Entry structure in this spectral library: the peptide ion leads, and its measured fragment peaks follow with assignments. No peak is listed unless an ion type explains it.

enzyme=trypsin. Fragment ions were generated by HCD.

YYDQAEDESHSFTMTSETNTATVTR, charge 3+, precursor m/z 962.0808
<peaks>
#1 175.1190[34] <y(1)>
#2 276.1671[15] <y(2)>
#3 299.1389[100] <a(2)>
#4 327.1344[24] <b(2)>
#5 442.1602[19] <b(3)>
#6 476.2830[17] <y(4)>
#7 547.3191[19] <y(5)>
#8 648.3684[12] <y(6)>
#9 762.4127[31] <y(7)>
#10 787.3045[11] <b(13) 2+>
#11 863.4529[47] <y(8)>
#12 956.0782[34] <precursor-H2O 3+>
#13 992.5010[24] <y(9)>
#14 1079.5359[37] <y(10)>
#15 1158.0165[14] <y(21) 2+>
#16 1180.5782[44] <y(11)>
#17 1213.5305[14] <y(22)-NH3 2+>
#18 1279.5475[24] <y(23) 2+>
#19 1311.6295[14] <y(12)>
#20 1412.6696[16] <y(13)>
</peaks>
Chance of being right: 0.99

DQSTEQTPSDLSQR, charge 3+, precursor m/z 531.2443
<peaks>
#1 175.1185[38] <y(1)>
#2 185.0923[12] <int(PS)>
#3 216.0977[12] <a(2)>
#4 226.0822[11] <b(2)-H2O>
#5 227.0657[17] <b(2)-NH3>
#6 244.0927[47] <b(2)>
#7 286.1516[8] <y(2)-NH3>
#8 300.1184[15] <int(PSD)>
#9 331.1244[10] <b(3)>
#10 390.2090[20] <y(3)>
#11 401.7059[92] <y(7) 2+>
#12 414.1612[11] <b(4)-H2O>
#13 446.1886[12] <int(QSTE)>
#14 452.2303[12] <y(8) 2+>
#15 503.2918[33] <y(4)>
#16 618.3208[19] <y(5)>
#17 665.8171[16] <y(12)-H2O 2+>
#18 666.3162[20] <y(12)-H2O 2+ isotope>
#19 687.3395[9] <y(6)-H2O>
#20 689.2700[10] <b(6)>
#21 705.3499[40] <y(6)>
#22 784.3927[14] <y(7)-H2O>
#23 790.3267[8] <b(7)>
#24 802.4034[100] <y(7)>
#25 903.4554[7] <y(8)>
</peaks>
Chance of being right: 0.99